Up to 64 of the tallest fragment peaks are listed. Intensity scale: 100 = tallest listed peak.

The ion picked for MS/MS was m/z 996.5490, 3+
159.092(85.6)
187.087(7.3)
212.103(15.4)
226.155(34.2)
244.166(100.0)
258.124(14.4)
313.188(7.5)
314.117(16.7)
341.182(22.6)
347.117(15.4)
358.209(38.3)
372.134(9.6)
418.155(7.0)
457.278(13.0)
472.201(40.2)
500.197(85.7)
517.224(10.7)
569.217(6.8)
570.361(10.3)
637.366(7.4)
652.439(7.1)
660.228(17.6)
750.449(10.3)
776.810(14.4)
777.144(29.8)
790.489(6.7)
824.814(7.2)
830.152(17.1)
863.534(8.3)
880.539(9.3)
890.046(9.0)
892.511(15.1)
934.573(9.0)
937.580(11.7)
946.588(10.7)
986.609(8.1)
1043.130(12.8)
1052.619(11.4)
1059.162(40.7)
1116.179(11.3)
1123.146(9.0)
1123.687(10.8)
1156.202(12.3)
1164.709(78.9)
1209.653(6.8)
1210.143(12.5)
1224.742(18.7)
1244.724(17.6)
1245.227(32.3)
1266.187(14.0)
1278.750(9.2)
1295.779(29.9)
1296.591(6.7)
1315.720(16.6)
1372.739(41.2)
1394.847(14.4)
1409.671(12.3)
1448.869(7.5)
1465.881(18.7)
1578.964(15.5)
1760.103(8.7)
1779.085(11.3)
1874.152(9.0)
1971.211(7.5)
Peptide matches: {"C[Pyro-carbamidomethyl]VAWC[Carbamidomethyl]PNPKLSIIAVATGNRLLLVNPK": "more likely than not, 70%"}
Measured neutral mass: 2986.625 Da
Ion assignments:
159.09 imm. W
212.10 int PN
226.16 y2-H2O
244.17 y2
258.12 int AW
314.12 b3
341.18 y3-NH3
347.12 int WC[Carbamidomethyl]
358.21 y3
372.13 int C[Carbamidomethyl]PN
418.16 int AWC[Carbamidomethyl]
457.28 y4
472.20 a4
500.20 b4
517.22 int VAWC[Carbamidomethyl]
570.36 y5
637.37 int PNPKLS
652.44 int PKLSII
660.23 b5
890.05 y17++
937.58 y18-H2O++
946.59 y18++
1059.16 y20++
1116.18 y21++
1123.69 y10
1156.20 y22-NH3++
1164.71 y22++
1209.65 b22++
1224.74 y11
1244.72 y23++
1245.23 y23++ isotope
1266.19 b23++
1278.75 y12-NH3
1295.78 y12
1296.59 b11
1315.72 b24++
1372.74 b25++
1394.85 y13
1409.67 b12
1448.87 y14-NH3
1465.88 y14
1578.96 y15
1779.09 y17
1874.15 y18-H2O

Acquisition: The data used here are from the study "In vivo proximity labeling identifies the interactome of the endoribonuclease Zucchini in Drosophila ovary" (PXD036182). The origin of the sample is Drosophila melanogaster. The protease used was trypsin. Instrument: Orbitrap Eclipse, HCD.